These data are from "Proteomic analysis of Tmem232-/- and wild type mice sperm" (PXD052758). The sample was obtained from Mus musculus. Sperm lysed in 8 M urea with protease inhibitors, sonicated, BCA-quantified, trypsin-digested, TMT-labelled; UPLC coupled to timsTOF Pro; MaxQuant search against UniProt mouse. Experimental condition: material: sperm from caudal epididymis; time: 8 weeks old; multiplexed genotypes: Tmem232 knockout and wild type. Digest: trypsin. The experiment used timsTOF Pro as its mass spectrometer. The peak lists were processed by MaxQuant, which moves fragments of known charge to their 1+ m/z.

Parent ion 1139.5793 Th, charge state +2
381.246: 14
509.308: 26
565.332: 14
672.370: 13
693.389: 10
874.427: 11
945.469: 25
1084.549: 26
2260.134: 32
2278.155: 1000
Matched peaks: 381.246 b4, 509.308 b5, 565.332 y5, 672.370 b6, 693.389 y6, 874.427 b8, 945.469 b9, 2278.155 precursor
Likeliest peptide: (+26)-VALAQYSDALHNEFQLGTFK
Estimated probability: 0.35
Close rivals: other - 0.65
Measured neutral mass: 2277.144 Da